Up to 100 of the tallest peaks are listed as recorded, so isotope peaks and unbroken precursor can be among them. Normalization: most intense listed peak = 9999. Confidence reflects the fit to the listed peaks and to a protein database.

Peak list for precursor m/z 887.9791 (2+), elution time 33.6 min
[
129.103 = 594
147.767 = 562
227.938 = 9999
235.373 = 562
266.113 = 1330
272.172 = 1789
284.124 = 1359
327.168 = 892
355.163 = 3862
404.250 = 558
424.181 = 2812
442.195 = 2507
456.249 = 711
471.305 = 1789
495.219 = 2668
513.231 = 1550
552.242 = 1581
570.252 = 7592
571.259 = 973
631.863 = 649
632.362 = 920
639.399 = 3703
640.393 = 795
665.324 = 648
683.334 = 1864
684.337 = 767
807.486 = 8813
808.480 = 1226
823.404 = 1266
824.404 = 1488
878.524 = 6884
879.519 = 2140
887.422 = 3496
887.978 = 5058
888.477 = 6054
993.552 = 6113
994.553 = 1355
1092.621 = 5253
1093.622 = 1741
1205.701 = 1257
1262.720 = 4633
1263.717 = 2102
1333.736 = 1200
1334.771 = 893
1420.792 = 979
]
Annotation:
y4 471.305
y6 639.399
y8 807.486
y9 878.524
y10 993.552
y11 1092.621
y12 1205.701
y13 1262.720
y13^2+ 631.863
y15 1420.792
b3 284.124
b4 355.163
b5 442.195
b6 513.231
b7 570.252
b8 683.334
y1-H2O 129.103
b3-H2O 266.113
b5-H2O 424.181
b6-H2O 495.219
b7-H2O 552.242
b8-H2O 665.324
a4 327.168
precursor^2+ 887.978
b7 M+1 571.259
y13^2+ M+1 632.362
b8 M+1 684.337
precursor^2+ M+1 888.477
y10 M+1 994.553
y11 M+1 1093.622
y13 M+1 1263.717
Call: (-17.03)-QTAASAGLVDAPAPAPARK
Match confidence: very high
Modifications: cyclisation to pyroglutamate on the N-terminus
Theoretical neutral mass: 1773.9373 Da
Mass error: +3.5 ppm
Matched intensity: 77%
Bonds covered: 11 of 18
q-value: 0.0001
From protein: Synapsin-2 (Syn2, A0AAX6QK57)
Protein positions: 83-101
Observed mass: 1773.944 Da
Order not fixed by the main ion series: Q1-A3, P12-A13, P14-A15, P16-K19

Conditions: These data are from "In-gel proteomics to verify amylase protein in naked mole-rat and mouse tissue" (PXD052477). The study's record names Mus musculus and Heterocephalus glaber. Conditions of this sample: extract: in-gel tryptic digest. Protein cleavage by trypsin. Setup: Orbitrap Exploris 480, HCD.